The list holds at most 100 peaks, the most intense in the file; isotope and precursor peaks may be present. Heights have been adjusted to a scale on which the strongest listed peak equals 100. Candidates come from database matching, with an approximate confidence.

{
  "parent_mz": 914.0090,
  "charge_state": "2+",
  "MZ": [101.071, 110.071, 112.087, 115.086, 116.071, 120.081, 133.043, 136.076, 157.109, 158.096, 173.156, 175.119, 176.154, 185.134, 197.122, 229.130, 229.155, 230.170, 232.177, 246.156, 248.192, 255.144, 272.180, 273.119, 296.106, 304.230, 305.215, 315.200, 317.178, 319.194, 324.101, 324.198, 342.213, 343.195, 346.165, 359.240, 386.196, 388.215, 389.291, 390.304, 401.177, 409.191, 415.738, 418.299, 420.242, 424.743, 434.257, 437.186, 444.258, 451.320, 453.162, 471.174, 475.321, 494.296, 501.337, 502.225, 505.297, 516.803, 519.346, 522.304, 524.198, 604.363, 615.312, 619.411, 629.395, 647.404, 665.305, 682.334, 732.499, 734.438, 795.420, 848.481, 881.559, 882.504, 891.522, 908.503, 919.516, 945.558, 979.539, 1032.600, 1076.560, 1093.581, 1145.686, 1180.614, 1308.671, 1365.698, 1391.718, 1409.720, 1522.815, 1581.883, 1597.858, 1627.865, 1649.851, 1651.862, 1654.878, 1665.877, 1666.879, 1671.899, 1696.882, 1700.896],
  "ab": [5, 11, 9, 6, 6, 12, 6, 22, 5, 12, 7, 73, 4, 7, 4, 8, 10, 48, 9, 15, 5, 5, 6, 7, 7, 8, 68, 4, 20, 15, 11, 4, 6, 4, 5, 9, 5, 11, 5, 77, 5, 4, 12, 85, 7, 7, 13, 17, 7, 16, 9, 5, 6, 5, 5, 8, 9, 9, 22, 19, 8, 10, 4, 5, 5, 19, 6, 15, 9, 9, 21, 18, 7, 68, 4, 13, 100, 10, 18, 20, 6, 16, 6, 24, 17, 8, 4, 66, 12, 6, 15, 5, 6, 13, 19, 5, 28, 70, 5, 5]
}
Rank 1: (+304.21)-ITQSNAILC(+57.02)YIAR
Chance of being right: 99%
Next best: none close
Mods: a TMTpro tag on the N-terminus and carbamidomethylation on C9 | Elemental formula: C74[13C]7H136N20[15N]2O23S | Share of listed intensity explained: 57% | Bonds covered: 12 of 12
Fragment ions: 101.071: Imm-Q, 112.087: Imm-R-NH3, 133.043: Imm-C(cam), 136.076: Imm-Y, 157.109: y1-H2O, 175.119: y1, 229.130: y2-NH3, 246.156: y2, 273.119: int(SNA), 296.106: int(C(+57.02)Y-CO), 305.215: whole tag, 324.101: int(C(+57.02)Y), 342.213: y3-NH3, 359.240: y3, 390.304: a1, 401.177: int(QSNA), 418.299: b1, 437.186: int(LC(+57.02)Y), 501.337: b2-H2O, 519.346: b2, 522.304: y4, 619.411: a3, 629.395: b3-H2O, 647.404: b3, 665.305: y5-NH3, 682.334: y5, 734.438: b4, 795.420: y6, 848.481: b5, 891.522: a6, 908.503: y7, 919.516: b6, 979.539: y8, 1032.600: b7, 1076.560: y9-NH3, 1093.581: y9, 1145.686: b8, 1180.614: y10, 1308.671: y11, 1391.718: y12-H2O, 1409.720: y12

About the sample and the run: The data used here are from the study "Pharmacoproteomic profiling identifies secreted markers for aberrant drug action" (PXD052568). Taxonomy: Homo sapiens. Sample conditions: strain: HepaRG. Cleaved with trypsin.